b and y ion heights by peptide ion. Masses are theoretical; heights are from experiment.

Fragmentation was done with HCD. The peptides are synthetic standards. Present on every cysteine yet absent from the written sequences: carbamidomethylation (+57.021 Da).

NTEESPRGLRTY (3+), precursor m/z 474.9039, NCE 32
182.081	6 y1+
216.098	6 b2+
283.129	3 y2+
383.222	3 y6++
431.748	17 y7++
439.230	1 y3+
475.264	54 y8++
539.786	100 y9++
604.307	97 y10++
609.336	8 y5+
654.831	38 y11++

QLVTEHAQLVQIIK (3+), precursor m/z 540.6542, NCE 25
147.113	8 y1+
242.150	7 b2+
260.197	4 y2+
341.218	2 b3+
373.281	2 y3+
501.340	6 y4+
525.327	12 y9++
560.311	4 b10++
589.848	15 y10++
600.408	8 y5+
624.341	1 b11++
640.372	100 y11++
689.906	56 y12++
713.492	10 y6+
746.448	7 y13++
779.405	3 b7+
841.551	7 y7+
907.463	1 b8+
912.588	7 y8+
1020.547	1 b9+
1049.647	1 y9+
1119.616	1 b10+

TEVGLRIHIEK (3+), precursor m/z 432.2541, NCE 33
147.113	45 y1+
231.098	75 b2+
263.653	1 y4++
276.155	41 y2+
328.690	1 b6++
330.166	2 b3+
387.187	1 b4+
389.239	25 y3+
398.245	1 y6++
453.761	3 b8++
454.787	3 y7++
483.298	51 y8++
500.271	1 b5+
510.303	1 b9++
526.298	6 y4+
532.832	100 y9++
574.825	1 b10++
597.354	26 y10++
639.382	3 y5+
656.373	1 b6+
769.457	1 b7+
795.484	2 y6+
906.516	3 b8+
908.568	1 y7+
965.589	8 y8+
1019.600	1 b9+
1064.657	1 y9+